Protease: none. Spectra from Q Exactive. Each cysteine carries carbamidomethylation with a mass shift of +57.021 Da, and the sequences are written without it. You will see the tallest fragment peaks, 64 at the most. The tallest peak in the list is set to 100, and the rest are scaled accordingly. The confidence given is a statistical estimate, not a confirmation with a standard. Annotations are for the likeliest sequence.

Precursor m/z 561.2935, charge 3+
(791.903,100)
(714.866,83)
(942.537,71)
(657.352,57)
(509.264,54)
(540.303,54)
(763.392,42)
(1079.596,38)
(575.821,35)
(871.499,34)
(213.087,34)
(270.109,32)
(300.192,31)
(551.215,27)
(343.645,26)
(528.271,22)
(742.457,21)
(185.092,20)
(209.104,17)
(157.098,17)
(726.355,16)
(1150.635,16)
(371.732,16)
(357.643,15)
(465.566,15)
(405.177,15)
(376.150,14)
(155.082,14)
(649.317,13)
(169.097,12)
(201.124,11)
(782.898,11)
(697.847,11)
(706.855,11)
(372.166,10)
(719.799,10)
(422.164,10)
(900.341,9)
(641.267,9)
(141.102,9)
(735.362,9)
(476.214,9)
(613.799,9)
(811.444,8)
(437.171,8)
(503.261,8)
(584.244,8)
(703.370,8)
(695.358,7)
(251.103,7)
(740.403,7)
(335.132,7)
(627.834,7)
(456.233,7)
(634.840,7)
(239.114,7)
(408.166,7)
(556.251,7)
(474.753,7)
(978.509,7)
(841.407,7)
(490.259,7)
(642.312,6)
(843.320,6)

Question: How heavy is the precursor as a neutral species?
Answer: By the relation M = (m/z − 1.00728) × 3, M is 1680.859 Da.

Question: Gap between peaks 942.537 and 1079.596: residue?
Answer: With a residue mass of 137.059, histidine (H) matches the gap of 137.059.

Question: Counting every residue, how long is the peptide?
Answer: The peptide has 16 residues.

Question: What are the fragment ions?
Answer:
* 300.192 = y3 +PAL
* 742.457 = y7
* 371.732 = y7^2+
* 871.499 = y8 +E
* 942.537 = y9 +A
* 1079.596 = y10 +H
* 540.303 = y10^2+
* 1150.635 = y11 +A
* 575.821 = y11^2+
* 657.352 = y12^2+ +Y
* 714.866 = y13^2+ +D
* 763.392 = y14^2+ +P
* 509.264 = y14^3+
* 791.903 = y15^2+ +G
* 528.271 = y15^3+
* 157.098 = b2 +VG
* 782.898 = y15-18^2+
* 141.102 = int. PA-28
* 155.082 = int. GP
* 169.097 = int. PA
* 185.092 = int. SP
* 209.104 = int. AH
* 213.087 = int. PD
* 270.109 = int. GPD
* 372.166 = int. YAH
* 376.150 = int. PDY
* 584.244 = int. PDYAH

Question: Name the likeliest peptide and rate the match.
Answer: VGPDYAHAEARKSPAL, firm